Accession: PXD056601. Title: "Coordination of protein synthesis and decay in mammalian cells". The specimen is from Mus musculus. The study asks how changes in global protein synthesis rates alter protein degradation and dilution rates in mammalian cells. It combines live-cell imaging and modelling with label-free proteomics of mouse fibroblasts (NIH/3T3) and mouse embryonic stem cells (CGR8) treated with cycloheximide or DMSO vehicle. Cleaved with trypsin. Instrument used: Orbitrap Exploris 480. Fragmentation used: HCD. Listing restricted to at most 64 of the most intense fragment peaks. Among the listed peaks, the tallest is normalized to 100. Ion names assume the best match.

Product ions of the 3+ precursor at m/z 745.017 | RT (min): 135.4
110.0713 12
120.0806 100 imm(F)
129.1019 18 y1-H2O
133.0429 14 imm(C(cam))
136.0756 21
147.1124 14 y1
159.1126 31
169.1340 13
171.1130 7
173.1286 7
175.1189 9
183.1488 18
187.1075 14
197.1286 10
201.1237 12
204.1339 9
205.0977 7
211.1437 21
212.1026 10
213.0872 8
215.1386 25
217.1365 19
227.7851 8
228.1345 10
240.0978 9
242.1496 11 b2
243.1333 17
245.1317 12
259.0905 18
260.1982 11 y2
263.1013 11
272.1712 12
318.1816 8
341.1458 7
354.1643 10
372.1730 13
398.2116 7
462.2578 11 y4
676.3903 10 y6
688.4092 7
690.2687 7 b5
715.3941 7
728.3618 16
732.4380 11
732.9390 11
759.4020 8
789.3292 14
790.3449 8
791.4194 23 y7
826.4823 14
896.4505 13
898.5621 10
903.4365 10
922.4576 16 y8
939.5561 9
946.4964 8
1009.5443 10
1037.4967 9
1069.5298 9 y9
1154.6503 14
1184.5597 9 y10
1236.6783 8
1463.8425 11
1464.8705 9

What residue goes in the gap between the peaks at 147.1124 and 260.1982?
They sit 113.0858 apart, and that matches leucine or isoleucine (L/I) (residue mass 113.0841).

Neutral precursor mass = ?
Applying (m/z − 1.00728) × 3 yields 2232.029 Da.

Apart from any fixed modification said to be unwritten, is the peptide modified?
The answer is yes: carbamidomethylation on C4 and carbamidomethylation on C5.

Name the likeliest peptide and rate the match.
LQQC(cam)C(cam)VIFDFMDTLSDLK
How sure: high

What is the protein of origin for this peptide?
Serine/threonine-protein phosphatase 2A 56 kDa regulatory subunit epsilon isoform (Ppp2r5e, Q61151), residues 67 to 84.

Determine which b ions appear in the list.
b2 and b5.

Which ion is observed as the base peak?
The m/z 120.0806 peak is imm(F), meaning the immonium ion of phenylalanine.